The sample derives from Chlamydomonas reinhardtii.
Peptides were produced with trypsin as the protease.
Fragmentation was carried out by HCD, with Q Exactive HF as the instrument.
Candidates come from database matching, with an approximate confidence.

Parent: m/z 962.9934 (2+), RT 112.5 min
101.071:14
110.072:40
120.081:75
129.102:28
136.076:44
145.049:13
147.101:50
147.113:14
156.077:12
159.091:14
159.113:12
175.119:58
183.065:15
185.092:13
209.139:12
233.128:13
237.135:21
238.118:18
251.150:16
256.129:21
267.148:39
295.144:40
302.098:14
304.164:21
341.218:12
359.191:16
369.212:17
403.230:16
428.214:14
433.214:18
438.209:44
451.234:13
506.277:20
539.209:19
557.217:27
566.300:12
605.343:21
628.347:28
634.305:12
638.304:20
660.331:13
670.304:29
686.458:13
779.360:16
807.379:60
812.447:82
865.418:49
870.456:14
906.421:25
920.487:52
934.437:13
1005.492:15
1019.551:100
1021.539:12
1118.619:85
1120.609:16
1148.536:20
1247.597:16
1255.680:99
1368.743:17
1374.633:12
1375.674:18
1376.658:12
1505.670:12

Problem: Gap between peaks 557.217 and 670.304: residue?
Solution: For a gap of 113.087, the match is leucine or isoleucine (L/I), with residue mass 113.084.

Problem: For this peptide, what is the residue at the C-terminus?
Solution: R, arginine.

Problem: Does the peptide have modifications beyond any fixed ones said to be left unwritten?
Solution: No.

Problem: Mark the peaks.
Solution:
- imm(Q), 101.071
- imm(H), 110.072
- imm(F), 120.081
- y1, 175.119
- int(PS), 185.092
- int(HV-CO), 209.139
- int(HV), 237.135
- int(PSA-H2O), 238.118
- int(LH), 251.150
- int(PSA), 256.129
- b3, 302.098
- y2, 304.164
- int(PSAL), 369.212
- y3, 403.230
- b6-H2O, 539.209
- b6, 557.217
- int(PSALHV), 605.343
- y10^2, 628.347
- y5, 660.331
- b7, 670.304
- y14^2, 812.447
- y7, 920.487
- b10, 1005.492
- y8, 1019.551
- y9, 1118.619
- y10, 1255.680

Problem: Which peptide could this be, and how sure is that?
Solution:
1) ADDPSALHVVLFQEVER 99%

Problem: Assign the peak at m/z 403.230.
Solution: Ion: y3. m/z: 403.230. Corresponds to the last 3 residues (VER), charge 1+.